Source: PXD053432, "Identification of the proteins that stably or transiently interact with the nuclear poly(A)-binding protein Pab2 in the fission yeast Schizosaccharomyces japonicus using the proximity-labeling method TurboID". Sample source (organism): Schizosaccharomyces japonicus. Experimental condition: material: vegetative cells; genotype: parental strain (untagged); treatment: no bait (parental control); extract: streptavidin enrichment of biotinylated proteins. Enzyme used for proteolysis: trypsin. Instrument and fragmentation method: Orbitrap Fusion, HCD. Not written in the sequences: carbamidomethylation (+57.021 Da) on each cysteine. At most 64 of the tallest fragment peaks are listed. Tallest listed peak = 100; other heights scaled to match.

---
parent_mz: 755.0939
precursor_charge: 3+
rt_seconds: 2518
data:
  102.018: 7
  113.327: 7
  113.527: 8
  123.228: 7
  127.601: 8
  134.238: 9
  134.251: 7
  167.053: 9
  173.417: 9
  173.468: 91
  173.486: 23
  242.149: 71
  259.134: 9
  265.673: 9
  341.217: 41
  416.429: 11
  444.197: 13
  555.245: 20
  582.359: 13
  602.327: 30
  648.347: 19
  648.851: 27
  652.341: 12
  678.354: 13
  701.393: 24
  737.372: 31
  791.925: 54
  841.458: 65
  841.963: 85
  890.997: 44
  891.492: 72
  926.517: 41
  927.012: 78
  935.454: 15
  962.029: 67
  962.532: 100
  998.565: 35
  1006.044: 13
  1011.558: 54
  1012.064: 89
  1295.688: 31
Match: LQVAAVVSTVPADRPLPESVSK - 90%
PTMs: none | Molecular formula: C100H171N27O32 | Theoretical neutral mass: 2262.2583 Da | Error: +0.7 ppm | Explained intensity: 69% | Backbone bonds with an ion: 7 of 21 | Source protein: Pentafunctional AROM polypeptide (aro1, B6JVD0) | Location: 1480-1501 | Precursor neutral mass: 2262.260 Da
Ion assignments:
m/z 242.149: b2
m/z 341.217: b3
m/z 582.359: b6
m/z 648.347: y12²⁺
m/z 648.851: y12²⁺ 13C
m/z 791.925: y15²⁺
m/z 841.458: y16²⁺
m/z 841.963: y16²⁺ 13C
m/z 890.997: y17²⁺
m/z 891.492: y17²⁺ 13C
m/z 926.517: y18²⁺
m/z 927.012: y18²⁺ 13C
m/z 962.029: y19²⁺
m/z 962.532: y19²⁺ 13C
m/z 1011.558: y20²⁺
m/z 1012.064: y20²⁺ 13C
m/z 1295.688: y12